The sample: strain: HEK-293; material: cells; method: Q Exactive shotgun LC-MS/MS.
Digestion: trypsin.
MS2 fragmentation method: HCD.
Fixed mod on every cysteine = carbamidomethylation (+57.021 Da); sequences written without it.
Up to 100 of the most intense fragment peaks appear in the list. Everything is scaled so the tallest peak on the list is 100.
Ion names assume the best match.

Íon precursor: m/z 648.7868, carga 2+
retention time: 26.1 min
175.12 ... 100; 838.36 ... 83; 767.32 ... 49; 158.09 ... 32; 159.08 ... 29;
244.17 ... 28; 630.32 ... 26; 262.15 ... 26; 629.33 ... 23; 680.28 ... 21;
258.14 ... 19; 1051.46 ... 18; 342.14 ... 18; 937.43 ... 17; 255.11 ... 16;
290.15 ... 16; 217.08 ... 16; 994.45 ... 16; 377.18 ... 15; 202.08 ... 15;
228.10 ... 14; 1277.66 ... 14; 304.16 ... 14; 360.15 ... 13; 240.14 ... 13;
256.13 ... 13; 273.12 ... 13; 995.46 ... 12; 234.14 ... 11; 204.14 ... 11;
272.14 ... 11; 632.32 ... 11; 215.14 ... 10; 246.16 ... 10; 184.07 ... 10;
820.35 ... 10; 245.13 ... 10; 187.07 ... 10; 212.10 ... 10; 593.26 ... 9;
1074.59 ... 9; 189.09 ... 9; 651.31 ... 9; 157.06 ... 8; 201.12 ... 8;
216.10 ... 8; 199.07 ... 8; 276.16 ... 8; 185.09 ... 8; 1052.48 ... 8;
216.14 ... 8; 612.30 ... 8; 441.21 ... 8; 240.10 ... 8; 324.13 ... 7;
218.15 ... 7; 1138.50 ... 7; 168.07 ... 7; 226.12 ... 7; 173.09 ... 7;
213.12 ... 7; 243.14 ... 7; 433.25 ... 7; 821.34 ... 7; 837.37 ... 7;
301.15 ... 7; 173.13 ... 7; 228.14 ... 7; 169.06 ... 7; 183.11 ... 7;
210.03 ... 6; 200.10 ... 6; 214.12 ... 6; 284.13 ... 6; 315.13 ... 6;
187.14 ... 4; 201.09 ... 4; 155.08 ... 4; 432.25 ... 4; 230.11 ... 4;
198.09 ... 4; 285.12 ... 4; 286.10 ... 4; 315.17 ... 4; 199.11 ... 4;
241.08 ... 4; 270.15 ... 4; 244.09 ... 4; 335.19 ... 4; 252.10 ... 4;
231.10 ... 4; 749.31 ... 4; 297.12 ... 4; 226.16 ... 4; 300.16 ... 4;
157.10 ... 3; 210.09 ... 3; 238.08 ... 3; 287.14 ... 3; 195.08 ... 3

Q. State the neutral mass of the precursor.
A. In daltons, 1295.559, from (m/z − 1.00728) × 2.

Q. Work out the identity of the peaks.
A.
internal GV	157.10
y1-NH3	158.09
b2	159.08
y1	175.12
internal GSG-H2O	184.07
internal SE-CO	189.09
internal SE-H2O	199.07
internal GSG	202.08
internal GGV	214.12
internal SE	217.08
b3-H2O	228.10
internal GVA	228.14
internal VAS-H2O	240.14
internal VAS	258.14
y2-H2O	272.14
y2-NH3	273.12
b4-H2O	285.12
y2	290.15
internal SGGV	301.15
internal GVAS	315.17
b5-H2O	342.14
b5	360.15
y3	377.18
b6-H2O	441.21
y5	593.26
y6	680.28
y7-H2O	749.31
y7	767.32
y8-H2O	820.35
y8	838.36
y9	937.43
y10	994.45
y11	1051.46
y12	1138.50

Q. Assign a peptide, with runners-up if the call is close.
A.
- TGSGGVASSSESN[Deamidated]R, probability 99%

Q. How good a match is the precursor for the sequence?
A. Computed m/z 648.7868, giving +0.1 ppm error.

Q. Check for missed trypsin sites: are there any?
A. No missed sites.

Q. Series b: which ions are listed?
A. b2 and b5.